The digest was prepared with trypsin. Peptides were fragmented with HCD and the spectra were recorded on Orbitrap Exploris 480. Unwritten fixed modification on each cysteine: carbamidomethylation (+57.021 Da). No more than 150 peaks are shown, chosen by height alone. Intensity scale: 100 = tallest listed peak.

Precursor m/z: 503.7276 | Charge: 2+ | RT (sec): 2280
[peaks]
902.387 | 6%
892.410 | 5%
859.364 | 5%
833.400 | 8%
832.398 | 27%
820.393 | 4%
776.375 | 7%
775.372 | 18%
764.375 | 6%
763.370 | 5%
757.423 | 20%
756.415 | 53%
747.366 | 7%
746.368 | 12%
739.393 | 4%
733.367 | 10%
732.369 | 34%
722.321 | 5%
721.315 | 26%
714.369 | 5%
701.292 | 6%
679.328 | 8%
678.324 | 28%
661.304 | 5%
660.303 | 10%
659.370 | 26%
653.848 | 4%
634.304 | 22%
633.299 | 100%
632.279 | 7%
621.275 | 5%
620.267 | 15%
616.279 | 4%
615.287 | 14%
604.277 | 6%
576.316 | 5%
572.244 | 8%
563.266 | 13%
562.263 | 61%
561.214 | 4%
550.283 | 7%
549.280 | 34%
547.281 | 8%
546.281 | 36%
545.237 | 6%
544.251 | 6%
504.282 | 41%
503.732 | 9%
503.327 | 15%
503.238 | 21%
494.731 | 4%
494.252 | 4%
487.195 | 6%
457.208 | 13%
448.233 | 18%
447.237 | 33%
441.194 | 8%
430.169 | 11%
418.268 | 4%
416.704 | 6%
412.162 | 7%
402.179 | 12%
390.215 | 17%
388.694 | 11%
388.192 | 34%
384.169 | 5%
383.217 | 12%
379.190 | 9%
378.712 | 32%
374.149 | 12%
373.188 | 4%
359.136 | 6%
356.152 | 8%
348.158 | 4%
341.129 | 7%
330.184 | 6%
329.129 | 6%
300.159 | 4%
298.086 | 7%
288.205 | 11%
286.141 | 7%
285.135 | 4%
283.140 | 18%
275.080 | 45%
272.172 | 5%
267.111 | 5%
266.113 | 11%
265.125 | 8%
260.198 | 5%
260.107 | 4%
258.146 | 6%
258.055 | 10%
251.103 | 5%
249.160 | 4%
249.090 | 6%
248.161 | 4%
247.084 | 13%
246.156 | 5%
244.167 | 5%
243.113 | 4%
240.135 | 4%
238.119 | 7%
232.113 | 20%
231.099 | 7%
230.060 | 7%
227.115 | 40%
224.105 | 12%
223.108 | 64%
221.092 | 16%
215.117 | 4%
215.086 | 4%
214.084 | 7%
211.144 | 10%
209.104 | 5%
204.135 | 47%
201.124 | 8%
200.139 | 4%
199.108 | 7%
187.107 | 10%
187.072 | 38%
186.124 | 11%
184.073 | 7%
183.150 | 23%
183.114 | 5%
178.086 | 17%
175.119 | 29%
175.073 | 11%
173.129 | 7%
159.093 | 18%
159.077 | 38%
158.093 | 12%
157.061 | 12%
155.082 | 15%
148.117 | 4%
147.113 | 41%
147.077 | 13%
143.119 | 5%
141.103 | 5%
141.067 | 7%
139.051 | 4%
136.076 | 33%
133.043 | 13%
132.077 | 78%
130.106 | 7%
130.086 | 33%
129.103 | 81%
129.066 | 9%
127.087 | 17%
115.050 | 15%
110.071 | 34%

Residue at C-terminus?
Lysine, K.

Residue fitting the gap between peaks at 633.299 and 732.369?
Difference 99.070, in line with valine (V) (residue mass 99.068).

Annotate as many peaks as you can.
[(147.113, "y1 +K"), (204.135, "y2 +G"), (390.215, "y3 +W"), (447.237, "y4 +G"), (562.263, "y5 +N(deam)"), (633.299, "y6 +A"), (732.369, "y7 +V"), (275.080, "b2 +NC"), (374.149, "b3 +V"), (129.103, "y1-H2O"), (130.086, "y1-NH3"), (186.124, "y2-H2O"), (187.107, "y2-NH3"), (373.188, "y3-NH3"), (545.237, "y5-NH3"), (616.279, "y6-NH3"), (258.055, "b2-NH3"), (247.084, "a2"), (286.141, "internal-VAN(deam)"), (359.136, "internal-N(deam)GW"), (133.043, "Imm-C(cam)"), (159.093, "Imm-W"), (130.106, "y1-H2O iso1"), (148.117, "y1 iso1"), (563.266, "y5 iso1"), (634.304, "y6 iso1"), (733.367, "y7 iso1")]

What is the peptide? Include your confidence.
NCVAN(deam)GWGK
P(correct): 99%

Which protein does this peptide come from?
Phenoloxidase-activating factor 2 (733001, Q1HPQ5), residues 270 to 278.

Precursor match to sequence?
Calc. m/z 503.7242, error +6.8 ppm.